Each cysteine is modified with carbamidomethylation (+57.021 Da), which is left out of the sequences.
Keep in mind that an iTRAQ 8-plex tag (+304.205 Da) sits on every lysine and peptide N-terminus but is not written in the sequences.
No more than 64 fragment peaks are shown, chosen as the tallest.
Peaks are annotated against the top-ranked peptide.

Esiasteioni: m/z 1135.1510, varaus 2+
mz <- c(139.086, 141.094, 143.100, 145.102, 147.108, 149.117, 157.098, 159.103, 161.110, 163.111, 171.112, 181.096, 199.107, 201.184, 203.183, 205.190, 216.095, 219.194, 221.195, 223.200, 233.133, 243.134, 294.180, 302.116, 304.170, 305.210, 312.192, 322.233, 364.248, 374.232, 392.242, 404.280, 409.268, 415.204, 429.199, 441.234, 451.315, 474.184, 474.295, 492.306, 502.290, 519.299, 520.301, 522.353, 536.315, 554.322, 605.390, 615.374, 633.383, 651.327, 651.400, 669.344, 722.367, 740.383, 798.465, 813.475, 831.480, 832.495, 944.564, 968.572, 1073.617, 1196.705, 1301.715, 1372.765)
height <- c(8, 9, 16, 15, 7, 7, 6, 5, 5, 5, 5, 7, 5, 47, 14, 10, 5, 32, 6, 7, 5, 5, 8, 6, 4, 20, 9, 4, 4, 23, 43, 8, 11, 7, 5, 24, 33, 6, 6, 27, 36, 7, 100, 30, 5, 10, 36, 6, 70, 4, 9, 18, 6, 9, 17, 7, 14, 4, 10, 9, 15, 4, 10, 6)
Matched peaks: int AV (171.112); int PT-H2O (181.096); int PT (199.107); int LE (243.134); int LPT-H2O (294.180); cleaved tag (305.210); int LPT (312.192); a1 (364.248); b1 (392.242); int ELDA (429.199); int PTLE (441.234); y1 (451.315); a2 (492.306); b2-H2O (502.290); b2 (520.301); y2 (522.353); a3 (605.390); b3-H2O (615.374); b3 (633.383); y3 (651.400); int PTLELD (669.344); y4 (798.465); b5-H2O (813.475); b5 (831.480); b6 (944.564); y6 (968.572); b7 (1073.617); y8 (1196.705); b9 (1301.715); b10 (1372.765)
Proposed peptide: SQLPTLELDAVFEAK, probability 99%
Monoisotopic mass: 2268.2827 Da
Intensity explained: 64%
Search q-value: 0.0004
Source protein: Band 7 domain-containing protein (PTTT1_LOCUS53803, A0A8J9XAH0)
Residues: 104-118
Species: Phaeodactylum tricornutum
Measured neutral mass: 2268.287 Da
Residues the ladder does not order: P4-T5, L8-D9

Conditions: The biological material was derived from Phaeodactylum tricornutum. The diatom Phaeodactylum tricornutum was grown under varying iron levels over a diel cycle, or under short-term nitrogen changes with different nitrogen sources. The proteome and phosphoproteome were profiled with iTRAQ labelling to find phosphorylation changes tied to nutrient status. Sample conditions: material: cells. The digesting enzyme was trypsin. Measurements were performed with LTQ Orbitrap Velos as the instrument.